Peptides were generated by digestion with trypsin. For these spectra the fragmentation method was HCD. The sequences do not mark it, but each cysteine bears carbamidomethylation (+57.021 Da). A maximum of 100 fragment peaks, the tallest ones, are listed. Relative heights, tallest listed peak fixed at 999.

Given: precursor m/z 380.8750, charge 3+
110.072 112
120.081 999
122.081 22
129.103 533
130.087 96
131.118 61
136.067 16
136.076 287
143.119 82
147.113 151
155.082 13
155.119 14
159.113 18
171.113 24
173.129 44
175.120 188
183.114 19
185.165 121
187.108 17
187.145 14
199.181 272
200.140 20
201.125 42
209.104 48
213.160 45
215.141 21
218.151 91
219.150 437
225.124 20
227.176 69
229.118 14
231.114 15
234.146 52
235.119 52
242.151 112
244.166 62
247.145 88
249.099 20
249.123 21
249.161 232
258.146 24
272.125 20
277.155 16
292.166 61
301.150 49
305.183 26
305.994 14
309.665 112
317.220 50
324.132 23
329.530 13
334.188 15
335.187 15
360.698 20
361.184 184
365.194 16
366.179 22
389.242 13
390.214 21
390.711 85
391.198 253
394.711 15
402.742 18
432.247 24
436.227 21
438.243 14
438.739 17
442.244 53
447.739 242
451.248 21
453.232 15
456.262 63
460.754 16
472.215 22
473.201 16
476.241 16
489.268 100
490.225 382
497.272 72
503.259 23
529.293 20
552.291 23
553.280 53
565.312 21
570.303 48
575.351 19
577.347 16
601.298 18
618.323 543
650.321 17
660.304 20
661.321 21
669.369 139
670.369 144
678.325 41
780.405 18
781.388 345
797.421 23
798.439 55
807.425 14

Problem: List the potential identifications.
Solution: FVLYKEGER 99%

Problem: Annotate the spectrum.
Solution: 120.081 (imm F) | 136.076 (imm Y) | 175.120 (y1) | 185.165 (internal-VL-CO) | 213.160 (internal-VL) | 219.150 (a2) | 247.145 (b2) | 249.161 (internal-LY-CO) | 258.146 (internal-KE) | 277.155 (internal-LY) | 292.166 (internal-YK) | 301.150 (y5-NH3^2) | 309.665 (y5^2) | 361.184 (y3) | 391.198 (y6^2) | 438.739 (y7-H2O^2) | 447.739 (y7^2) | 472.215 (y4-H2O) | 473.201 (y4-NH3) | 490.225 (y4) | 497.272 (y8^2) | 601.298 (y5-NH3) | 618.323 (y5) | 781.388 (y6)

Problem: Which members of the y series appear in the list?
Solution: y1, y3, y4, y5, y6, y7 and y8.

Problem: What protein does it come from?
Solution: Leukocyte immunoglobulin-like receptor subfamily A member 1 (LILRA1, O75019), residues 255 to 263; the same sequence is also encoded elsewhere (other genes: 4).

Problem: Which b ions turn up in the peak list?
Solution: b2.